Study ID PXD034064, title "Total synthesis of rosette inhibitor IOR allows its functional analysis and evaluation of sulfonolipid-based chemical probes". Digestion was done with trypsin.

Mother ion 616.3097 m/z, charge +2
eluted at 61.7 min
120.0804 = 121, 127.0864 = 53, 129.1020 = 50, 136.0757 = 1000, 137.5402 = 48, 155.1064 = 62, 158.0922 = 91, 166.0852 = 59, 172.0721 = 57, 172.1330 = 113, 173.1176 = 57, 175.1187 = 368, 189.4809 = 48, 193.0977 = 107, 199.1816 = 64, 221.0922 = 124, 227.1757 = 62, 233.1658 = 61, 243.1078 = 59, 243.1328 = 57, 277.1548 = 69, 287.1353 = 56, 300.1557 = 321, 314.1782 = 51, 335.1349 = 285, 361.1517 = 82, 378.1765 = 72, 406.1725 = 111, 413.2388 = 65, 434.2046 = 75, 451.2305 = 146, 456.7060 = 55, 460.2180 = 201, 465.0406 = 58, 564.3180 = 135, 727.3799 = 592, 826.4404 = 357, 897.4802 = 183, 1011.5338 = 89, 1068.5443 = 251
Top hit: YGNAVYLFER
Assignment confidence: confident, 99%
Calculated monoisotopic mass: 1230.6033 Da
Explained intensity: 73%
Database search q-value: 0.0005
Species: Salpingoeca rosetta
Measured neutral mass: 1230.605 Da
Peaks accounted for:
136.0757 → imm Y
727.3799 → y5
175.1187 → y1
826.4404 → y6
335.1349 → b3
1068.5443 → y9
897.4802 → y7
451.2305 → y3
564.3180 → y4
221.0922 → b2
120.0804 → imm F
406.1725 → b4
193.0977 → a2
158.0922 → y1-NH3
1011.5338 → y8
434.2046 → y3-NH3
378.1765 → a4
277.1548 → int(YL)
243.1078 → int(GNA)
172.0721 → int(GN)
287.1353 → y2-NH3